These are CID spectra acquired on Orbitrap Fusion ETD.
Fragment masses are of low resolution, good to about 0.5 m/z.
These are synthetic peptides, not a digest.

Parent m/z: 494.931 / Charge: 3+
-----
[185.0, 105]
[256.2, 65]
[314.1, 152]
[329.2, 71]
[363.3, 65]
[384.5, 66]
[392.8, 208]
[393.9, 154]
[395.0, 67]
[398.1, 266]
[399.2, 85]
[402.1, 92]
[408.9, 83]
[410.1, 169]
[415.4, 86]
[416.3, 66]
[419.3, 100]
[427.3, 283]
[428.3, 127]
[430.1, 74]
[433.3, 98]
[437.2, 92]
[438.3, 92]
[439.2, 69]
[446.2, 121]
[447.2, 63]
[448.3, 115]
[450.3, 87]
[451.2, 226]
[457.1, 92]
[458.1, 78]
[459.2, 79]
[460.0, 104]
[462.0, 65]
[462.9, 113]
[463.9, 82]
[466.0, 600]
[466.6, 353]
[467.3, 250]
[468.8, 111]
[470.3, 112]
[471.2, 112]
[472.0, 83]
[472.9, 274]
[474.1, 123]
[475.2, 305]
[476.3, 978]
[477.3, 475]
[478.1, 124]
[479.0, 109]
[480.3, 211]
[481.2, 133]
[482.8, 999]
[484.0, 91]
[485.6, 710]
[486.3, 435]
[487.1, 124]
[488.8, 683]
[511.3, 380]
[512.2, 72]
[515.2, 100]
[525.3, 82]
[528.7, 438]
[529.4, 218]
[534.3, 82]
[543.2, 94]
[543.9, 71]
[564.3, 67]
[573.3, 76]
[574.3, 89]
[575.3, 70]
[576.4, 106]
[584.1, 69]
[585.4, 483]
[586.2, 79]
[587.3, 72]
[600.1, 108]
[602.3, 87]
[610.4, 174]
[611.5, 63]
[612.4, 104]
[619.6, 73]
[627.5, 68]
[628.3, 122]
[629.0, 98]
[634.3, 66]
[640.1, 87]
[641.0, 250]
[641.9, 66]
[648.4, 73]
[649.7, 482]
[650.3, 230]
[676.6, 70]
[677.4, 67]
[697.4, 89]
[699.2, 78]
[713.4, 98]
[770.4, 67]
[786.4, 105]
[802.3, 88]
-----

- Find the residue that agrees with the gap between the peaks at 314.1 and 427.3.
  A difference of 113.2 is observed; it matches leucine or isoleucine (L/I), residue mass 113.1.

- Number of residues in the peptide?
  Number of residues: 14.

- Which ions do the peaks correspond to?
  m/z 398.1: y3
m/z 511.3: y4
m/z 610.4: y5
m/z 697.4: y6
m/z 392.8: y7(2+)
m/z 528.7: y10(2+)
m/z 585.4: y11(2+)
m/z 649.7: y12(2+)
m/z 466.0: y13(3+)
m/z 185.0: b2
m/z 314.1: b3
m/z 427.3: b4
m/z 612.4: b6
m/z 699.2: b7
m/z 786.4: b8
m/z 437.2: b9(2+)
m/z 543.2: b11(2+)
m/z 600.1: b12(2+)
m/z 399.2: y3 iso1
m/z 512.2: y4 iso1
m/z 611.5: y5 iso1

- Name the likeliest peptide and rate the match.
  SPELGKSSSVLLEH
Reliability: almost certain, 99%

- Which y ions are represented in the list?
  y3, y4, y5, y6, y7, y10, y11, y12 and y13.

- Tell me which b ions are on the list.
  b2, b3, b4, b6, b7, b8, b9, b11 and b12.